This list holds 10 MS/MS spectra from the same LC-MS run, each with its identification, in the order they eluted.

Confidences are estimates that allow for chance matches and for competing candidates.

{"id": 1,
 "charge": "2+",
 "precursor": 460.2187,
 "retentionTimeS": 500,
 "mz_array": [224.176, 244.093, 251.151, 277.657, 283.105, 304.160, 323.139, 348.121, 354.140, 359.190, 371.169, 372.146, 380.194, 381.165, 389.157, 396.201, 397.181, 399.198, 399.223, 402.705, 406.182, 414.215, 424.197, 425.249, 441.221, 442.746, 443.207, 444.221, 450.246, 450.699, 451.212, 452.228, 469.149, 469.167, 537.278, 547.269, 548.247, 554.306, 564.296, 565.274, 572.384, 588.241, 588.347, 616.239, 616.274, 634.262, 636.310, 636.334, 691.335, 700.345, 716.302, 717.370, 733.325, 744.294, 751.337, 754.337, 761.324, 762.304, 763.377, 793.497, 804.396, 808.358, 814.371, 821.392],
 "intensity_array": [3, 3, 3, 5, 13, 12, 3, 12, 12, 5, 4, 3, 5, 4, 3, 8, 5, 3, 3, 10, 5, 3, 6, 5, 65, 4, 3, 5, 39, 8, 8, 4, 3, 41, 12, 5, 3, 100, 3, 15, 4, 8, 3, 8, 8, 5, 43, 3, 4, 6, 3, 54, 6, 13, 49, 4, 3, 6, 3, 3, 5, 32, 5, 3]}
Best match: DSYLHER
How sure: 99%
Cleavages seen: 5 of 6 | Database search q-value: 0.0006
Marked peaks: 304.160: y2 | 441.221: y3 | 554.306: y4 | 277.657: y4 2+ | 717.370: y5 | 359.190: y5 2+ | 804.396: y6 | 402.705: y6 2+ | 616.274: b5 | 424.197: y3-NH3 | 537.278: y4-NH3 | 700.345: y5-NH3 | 348.121: b3-H2O | 451.212: p-H2O 2+ | 251.151: LH internal | 380.194: LHE internal | 414.215: YLH internal

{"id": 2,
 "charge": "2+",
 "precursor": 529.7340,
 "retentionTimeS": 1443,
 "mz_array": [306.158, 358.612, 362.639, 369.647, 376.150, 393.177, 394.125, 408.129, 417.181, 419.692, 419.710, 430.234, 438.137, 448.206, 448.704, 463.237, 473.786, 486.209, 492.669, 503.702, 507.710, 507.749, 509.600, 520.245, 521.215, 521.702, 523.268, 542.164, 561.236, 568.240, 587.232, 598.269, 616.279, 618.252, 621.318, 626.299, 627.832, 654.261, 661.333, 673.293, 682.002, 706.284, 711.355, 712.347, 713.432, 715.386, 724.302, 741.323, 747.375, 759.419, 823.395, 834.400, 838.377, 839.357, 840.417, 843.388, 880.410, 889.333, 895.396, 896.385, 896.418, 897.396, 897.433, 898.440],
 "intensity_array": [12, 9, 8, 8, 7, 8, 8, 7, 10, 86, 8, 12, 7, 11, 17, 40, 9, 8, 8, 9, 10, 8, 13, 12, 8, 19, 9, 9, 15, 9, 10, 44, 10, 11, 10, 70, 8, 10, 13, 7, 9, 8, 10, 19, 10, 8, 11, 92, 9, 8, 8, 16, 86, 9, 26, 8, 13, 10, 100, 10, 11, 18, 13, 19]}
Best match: YGPDYGQMK
How sure: 98%
Cleavages seen: 5 of 8 | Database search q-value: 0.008
Marked peaks: 463.237: y4 | 626.299: y5 | 741.323: y6 | 838.377: y7 | 419.692: y7 2+ | 895.396: y8 | 448.206: y8 2+ | 724.302: y6-NH3 | 521.215: p-NH3 2+ | 376.150: PDY internal

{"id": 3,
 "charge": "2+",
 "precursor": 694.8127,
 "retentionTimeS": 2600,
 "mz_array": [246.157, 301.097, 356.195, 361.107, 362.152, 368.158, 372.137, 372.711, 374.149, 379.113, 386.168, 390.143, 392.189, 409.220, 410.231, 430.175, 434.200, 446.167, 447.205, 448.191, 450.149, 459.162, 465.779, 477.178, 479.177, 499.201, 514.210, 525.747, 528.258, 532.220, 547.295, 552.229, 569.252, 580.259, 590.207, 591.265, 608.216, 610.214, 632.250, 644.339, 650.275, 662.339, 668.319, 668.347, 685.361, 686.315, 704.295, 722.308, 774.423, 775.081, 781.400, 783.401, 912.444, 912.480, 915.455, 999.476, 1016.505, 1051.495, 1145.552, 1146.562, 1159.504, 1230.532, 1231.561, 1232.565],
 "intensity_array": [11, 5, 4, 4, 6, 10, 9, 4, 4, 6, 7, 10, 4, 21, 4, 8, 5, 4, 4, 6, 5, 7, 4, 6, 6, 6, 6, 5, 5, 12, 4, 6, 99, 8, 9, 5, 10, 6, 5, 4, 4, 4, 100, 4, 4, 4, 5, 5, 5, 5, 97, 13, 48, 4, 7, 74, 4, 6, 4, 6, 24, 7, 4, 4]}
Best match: ASAC[Carbamidomethyl]SMLVC[Carbamidomethyl]YAR
How sure: 99%
Cleavages seen: 9 of 11 | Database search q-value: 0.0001
Marked peaks: 246.157: y2 | 409.220: y3 | 569.252: y4 | 668.319: y5 | 781.400: y6 | 912.444: y7 | 999.476: y8 | 1159.504: y9 | 580.259: y9 2+ | 1230.532: y10 | 390.143: b4 | 477.178: b5 | 608.216: b6 | 392.189: y3-NH3 | 552.229: y4-NH3 | 650.275: y11-H2O 2+ | 372.137: b4-H2O | 459.162: b5-H2O | 590.207: b6-H2O | 362.152: a4 | 379.113: C[Carbamidomethyl]SM internal | 450.149: AC[Carbamidomethyl]SM internal

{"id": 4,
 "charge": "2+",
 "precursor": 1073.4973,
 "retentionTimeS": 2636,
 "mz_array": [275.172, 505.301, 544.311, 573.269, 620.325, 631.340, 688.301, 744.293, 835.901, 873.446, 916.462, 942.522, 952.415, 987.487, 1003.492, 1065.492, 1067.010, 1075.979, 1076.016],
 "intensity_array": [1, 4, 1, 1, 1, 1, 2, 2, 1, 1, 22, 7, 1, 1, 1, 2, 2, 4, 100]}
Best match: GDGTFHEWTIENQSPATGAK
How sure: 90%
Cleavages seen: 6 of 19 | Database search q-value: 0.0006
Marked peaks: 275.172: y3 | 544.311: y6 | 631.340: y7 | 873.446: y9 | 987.487: y18 2+ | 744.293: b7

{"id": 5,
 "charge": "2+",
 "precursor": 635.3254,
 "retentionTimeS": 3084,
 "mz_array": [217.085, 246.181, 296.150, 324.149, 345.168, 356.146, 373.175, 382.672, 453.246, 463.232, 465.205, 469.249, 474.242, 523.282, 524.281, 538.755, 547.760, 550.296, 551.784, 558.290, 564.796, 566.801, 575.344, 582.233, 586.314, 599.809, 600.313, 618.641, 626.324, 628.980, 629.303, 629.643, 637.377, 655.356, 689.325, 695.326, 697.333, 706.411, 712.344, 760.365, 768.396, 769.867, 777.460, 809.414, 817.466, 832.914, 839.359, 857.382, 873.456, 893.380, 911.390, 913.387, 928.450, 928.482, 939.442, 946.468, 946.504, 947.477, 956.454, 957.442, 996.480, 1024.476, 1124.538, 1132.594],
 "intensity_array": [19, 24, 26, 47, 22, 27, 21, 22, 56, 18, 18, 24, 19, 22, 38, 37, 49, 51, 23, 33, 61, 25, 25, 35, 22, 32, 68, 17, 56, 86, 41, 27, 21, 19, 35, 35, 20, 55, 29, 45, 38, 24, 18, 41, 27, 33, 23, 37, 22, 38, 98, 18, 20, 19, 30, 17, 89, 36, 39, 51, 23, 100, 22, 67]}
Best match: HWEELSELVK
How sure: 99%
Cleavages seen: 7 of 9 | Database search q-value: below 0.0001
Marked peaks: 246.181: y2 | 575.344: y5 | 817.466: y7 | 946.504: y8 | 1132.594: y9 | 566.801: y9 2+ | 324.149: b2 | 582.233: b4 | 695.326: b5 | 911.390: b7 | 1024.476: b8 | 558.290: y9-NH3 2+ | 382.672: b6-H2O 2+ | 893.380: b7-H2O | 296.150: a2 | 996.480: a8 | 626.324: p-H2O 2+

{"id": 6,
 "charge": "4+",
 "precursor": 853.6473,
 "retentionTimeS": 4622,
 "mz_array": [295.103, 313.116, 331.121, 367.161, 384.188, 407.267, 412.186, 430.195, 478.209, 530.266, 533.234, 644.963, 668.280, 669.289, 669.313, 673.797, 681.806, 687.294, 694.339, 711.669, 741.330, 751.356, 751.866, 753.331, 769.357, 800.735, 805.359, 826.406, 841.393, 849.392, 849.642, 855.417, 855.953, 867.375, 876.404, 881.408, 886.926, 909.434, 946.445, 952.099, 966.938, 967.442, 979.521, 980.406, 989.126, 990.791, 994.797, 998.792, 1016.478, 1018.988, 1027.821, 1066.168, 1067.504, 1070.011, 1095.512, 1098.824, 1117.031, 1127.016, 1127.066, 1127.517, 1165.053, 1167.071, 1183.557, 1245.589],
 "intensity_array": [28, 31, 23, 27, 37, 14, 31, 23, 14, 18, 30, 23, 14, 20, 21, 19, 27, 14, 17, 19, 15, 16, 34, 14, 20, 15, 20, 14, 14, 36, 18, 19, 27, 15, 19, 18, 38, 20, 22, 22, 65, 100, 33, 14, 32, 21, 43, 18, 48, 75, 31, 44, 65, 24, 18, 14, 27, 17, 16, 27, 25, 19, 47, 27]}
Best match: ESNVQEVHC[Carbamidomethyl]PVTVC[Carbamidomethyl]GDVHGQFHDLMELFK
How sure: 90%
Cleavages seen: 11 of 28 | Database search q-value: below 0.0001
Marked peaks: 407.267: y3 | 751.356: y12 2+ | 886.926: y15 2+ | 966.938: y16 2+ | 644.963: y16 3+ | 1016.478: y17 2+ | 711.669: y18 3+ | 1165.053: y20 2+ | 952.099: y24 3+ | 994.797: y25 3+ | 1027.821: y26 3+ | 331.121: b3 | 430.195: b4 | 687.294: b6 | 313.116: b3-H2O | 412.186: b4-H2O | 669.289: b6-H2O | 533.234: b9-H2O 2+ | 681.806: b12-H2O 2+ | 849.392: p-NH3 4+ | 849.642: p-NH3 4+ 13C | 967.442: y16 2+ 13C

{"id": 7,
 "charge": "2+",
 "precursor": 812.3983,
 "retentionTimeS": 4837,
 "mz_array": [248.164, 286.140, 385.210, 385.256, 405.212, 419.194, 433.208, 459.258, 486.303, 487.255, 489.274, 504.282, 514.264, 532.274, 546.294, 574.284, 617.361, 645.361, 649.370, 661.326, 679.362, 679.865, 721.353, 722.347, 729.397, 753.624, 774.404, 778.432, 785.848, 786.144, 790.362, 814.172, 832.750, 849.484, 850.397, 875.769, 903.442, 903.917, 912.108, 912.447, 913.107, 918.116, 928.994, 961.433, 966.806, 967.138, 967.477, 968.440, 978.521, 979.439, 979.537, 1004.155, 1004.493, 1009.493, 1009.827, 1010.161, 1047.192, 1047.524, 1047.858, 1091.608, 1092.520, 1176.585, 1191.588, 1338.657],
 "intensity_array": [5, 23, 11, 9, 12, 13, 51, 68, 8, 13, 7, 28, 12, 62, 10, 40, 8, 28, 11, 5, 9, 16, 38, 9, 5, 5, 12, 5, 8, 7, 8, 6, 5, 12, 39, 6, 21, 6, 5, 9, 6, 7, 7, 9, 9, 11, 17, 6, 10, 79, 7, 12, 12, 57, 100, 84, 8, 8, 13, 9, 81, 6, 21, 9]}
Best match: GDIFVLEEFDPNTK
How sure: 99%
Cleavages seen: 9 of 13 | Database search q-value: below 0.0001
Marked peaks: 248.164: y2 | 459.258: y4 | 574.284: y5 | 721.353: y6 | 850.397: y7 | 979.439: y8 | 1092.520: y9 | 1191.588: y10 | 1338.657: y11 | 286.140: b3 | 433.208: b4 | 532.274: b5 | 645.361: b6 | 774.404: b7 | 903.442: b8 | 961.433: y8-H2O | 661.326: y11-NH3 2+ | 514.264: b5-H2O | 405.212: a4 | 504.282: a5 | 489.274: FVLE internal

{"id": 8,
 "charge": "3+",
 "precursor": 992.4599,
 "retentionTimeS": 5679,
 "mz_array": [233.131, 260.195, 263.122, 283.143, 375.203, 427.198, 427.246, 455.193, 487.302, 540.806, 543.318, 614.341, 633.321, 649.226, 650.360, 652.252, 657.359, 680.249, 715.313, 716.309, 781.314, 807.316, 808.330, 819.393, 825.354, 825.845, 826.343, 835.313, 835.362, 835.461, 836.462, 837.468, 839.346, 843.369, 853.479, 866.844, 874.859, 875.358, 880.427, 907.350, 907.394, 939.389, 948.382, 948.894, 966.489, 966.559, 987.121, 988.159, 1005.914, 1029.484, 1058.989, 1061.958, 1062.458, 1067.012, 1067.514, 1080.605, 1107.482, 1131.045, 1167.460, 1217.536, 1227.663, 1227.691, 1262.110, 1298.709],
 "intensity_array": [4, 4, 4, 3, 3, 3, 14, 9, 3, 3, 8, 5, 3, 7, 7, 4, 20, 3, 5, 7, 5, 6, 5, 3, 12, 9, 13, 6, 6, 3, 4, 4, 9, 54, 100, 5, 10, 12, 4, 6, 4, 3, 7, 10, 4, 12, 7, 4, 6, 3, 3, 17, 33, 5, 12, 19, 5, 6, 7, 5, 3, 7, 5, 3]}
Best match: FYGSPYQPEFC[Carbamidomethyl]DWAFNLPVNGPELK
How sure: 99%
Cleavages seen: 12 of 24 | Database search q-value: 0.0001
Marked peaks: 260.195: y2 | 543.318: y5 | 657.359: y6 | 853.479: y8 | 427.246: y8 2+ | 966.559: y9 | 1080.605: y10 | 540.806: y10 2+ | 1227.663: y11 | 614.341: y11 2+ | 1298.709: y12 | 880.427: y15 2+ | 1067.012: y18 2+ | 1131.045: y19 2+ | 455.193: b4 | 715.313: b6 | 843.369: b7 | 835.461: y8-H2O | 836.462: y8-NH3 | 825.354: b7-H2O | 826.343: b7-NH3 | 283.143: a2 | 427.198: a4 | 375.203: FNL internal | 649.226: PEFC[Carbamidomethyl]D internal | 835.313: PEFC[Carbamidomethyl]DW internal | 1067.514: y18 2+ 13C

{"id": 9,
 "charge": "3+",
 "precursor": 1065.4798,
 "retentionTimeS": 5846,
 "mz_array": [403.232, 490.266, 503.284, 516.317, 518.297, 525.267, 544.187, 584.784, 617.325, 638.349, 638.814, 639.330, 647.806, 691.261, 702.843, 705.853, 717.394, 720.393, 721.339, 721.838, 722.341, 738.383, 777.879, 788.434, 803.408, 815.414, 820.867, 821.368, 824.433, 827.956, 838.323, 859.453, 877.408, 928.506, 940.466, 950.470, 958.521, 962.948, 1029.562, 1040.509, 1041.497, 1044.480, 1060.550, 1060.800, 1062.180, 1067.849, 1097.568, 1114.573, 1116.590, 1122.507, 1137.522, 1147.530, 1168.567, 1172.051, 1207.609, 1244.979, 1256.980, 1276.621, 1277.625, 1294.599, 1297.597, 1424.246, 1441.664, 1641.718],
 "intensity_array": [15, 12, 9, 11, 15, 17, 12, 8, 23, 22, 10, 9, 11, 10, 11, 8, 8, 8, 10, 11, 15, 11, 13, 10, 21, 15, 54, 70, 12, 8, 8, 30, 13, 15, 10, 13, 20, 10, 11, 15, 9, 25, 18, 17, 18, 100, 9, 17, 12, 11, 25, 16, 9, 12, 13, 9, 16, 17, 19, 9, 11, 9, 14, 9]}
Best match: IYQIQAADDEFFLPDSEDFFWNDLQK
How sure: 90%
Cleavages seen: 11 of 25 | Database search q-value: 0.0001
Marked peaks: 503.284: y4 | 617.325: y5 | 803.408: y6 | 950.470: y7 | 820.867: y13 2+ | 877.408: y14 2+ | 518.297: b4 | 717.394: b6 | 788.434: b7 | 1147.530: b10 | 1294.599: b11 | 1441.664: b12 | 544.187: PDSED internal | 691.261: PDSEDF internal | 821.368: y13 2+ 13C

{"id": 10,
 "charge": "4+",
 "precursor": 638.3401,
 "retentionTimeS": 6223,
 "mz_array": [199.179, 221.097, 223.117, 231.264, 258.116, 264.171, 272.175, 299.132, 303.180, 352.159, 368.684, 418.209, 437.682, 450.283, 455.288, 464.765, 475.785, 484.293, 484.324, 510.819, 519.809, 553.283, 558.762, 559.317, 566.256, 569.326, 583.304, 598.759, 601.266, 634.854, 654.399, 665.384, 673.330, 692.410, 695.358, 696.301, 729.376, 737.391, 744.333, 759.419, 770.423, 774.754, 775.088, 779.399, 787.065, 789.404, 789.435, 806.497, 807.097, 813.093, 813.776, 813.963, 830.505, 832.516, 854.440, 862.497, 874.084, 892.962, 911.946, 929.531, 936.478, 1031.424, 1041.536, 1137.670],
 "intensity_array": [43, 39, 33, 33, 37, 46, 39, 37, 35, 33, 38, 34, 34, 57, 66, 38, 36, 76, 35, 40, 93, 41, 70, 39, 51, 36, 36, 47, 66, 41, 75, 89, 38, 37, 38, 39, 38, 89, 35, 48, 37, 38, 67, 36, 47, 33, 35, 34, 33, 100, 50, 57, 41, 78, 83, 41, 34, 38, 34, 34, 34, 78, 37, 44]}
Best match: IDLGC[Carbamidomethyl]HIDGYVAVVAHTLIVGATR
How sure: 90%
Cleavages seen: 9 of 23 | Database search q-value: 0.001
Marked peaks: 830.505: y8 | 484.293: y9 2+ | 519.809: y10 2+ | 1137.670: y11 | 654.399: y13 2+ | 813.963: y16 2+ | 774.754: y22 3+ | 813.093: y23 3+ | 696.301: b6 | 775.088: y22 3+ 13C

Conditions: Taxonomy: Adineta vaga. Sample details: material: whole animal soluble protein extract. Cleaved with trypsin. Acquired on timsTOF Pro.